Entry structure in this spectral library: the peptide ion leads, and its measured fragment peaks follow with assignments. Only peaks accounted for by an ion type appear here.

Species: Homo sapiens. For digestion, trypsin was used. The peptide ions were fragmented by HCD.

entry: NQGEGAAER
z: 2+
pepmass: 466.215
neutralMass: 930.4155
mass: [800.367,689.329,632.304,503.261,400.191,375.203,304.164,243.110,226.084,175.120,102.056]
rel: [111,1000,173,450,126,132,313,201,208,427,107]
label: ["y(8)-NH3","y(7)","y(6)","y(5)","y(8)-H2O++","y(3)","y(2)","b(2)","b(2)-NH3","y(1)","immonium E"]
Estimated confidence: high, 99%